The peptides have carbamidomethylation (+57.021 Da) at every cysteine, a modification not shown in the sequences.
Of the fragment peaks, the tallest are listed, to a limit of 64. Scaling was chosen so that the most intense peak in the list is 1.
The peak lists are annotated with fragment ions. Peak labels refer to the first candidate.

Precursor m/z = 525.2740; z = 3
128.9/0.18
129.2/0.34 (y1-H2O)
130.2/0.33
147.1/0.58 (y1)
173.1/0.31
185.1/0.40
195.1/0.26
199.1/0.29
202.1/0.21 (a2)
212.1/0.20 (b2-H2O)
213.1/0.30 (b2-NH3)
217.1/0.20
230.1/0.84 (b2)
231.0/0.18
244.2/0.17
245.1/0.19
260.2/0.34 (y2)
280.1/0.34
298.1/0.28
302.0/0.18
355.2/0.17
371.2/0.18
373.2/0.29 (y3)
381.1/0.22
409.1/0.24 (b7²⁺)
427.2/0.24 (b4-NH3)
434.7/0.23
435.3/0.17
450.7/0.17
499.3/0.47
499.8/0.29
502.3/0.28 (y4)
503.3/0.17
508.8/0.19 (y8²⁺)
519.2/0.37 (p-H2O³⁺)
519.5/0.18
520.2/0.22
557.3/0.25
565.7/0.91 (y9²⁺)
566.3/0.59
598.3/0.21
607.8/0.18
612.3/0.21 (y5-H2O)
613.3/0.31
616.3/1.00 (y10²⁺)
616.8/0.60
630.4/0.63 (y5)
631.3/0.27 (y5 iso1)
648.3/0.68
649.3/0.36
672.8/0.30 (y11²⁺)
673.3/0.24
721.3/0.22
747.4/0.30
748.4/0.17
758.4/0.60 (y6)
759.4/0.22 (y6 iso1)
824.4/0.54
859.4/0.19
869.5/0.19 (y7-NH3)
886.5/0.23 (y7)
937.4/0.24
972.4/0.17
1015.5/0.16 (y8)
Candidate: DNLTDEQKQELLK
Confidence: very strong
Mods: none
Molecular formula: C66H112N18O26
Calculated monoisotopic mass: 1572.7995 Da
Precursor mass error: +0.4 ppm
Matched intensity: 45%
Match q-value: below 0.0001
Organism: Trichodesmium erythraeum
Neutral mass: 1572.800 Da
Order taken from the database: D1-N2

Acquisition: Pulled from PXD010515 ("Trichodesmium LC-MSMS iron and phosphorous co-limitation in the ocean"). Species sampled: Trichodesmium erythraeum IMS101. Experimental condition: strain: IMS101. The protein sample was treated with trypsin for digestion. The experiment used Orbitrap Fusion as its mass spectrometer. Fragment masses are of low resolution, good to about 0.5 m/z.